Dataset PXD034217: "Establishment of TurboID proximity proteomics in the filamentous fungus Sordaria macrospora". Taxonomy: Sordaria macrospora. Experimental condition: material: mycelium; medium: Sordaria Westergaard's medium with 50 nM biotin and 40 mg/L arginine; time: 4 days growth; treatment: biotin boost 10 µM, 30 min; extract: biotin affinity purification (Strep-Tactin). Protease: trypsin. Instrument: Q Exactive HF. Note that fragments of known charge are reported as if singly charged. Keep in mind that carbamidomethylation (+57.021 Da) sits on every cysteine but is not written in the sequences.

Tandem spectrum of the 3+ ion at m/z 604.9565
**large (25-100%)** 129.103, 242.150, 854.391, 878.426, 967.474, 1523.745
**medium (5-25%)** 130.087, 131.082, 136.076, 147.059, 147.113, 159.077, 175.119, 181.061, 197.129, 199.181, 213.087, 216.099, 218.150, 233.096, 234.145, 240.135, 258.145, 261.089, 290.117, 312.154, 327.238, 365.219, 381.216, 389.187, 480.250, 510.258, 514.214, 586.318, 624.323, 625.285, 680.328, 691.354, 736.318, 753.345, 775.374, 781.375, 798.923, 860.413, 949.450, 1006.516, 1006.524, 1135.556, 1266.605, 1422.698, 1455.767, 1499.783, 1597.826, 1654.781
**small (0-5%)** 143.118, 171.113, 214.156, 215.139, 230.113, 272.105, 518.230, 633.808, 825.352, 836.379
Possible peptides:
1. TGMTGVMEKPTAEDFAK (confident, 99%)
PTMs: none
Calculated mass: 1811.8434 Da
Mass error: +2.4 ppm
Cleavages seen: 13 of 16
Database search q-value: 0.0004
Order not fixed by the main ion series: T1-G2, G5-V6, A12-E13
Annotated peaks:
147.113,y1
218.150,y2
365.219,y3
480.250,y4
680.328,y6
781.375,y7
878.426,y8
1006.524,y9
1135.556,y10
1266.605,y11
633.808,y11++
1422.698,y13
1523.745,y14
1654.781,y15
159.077,b2
290.117,b3
129.103,y1-H2O
130.087,y1-NH3
860.413,y8-H2O
272.105,b3-H2O
131.082,a2
240.135,TGV-H2O internal
258.145,TGV internal
389.187,MEK internal
514.214,PTAED internal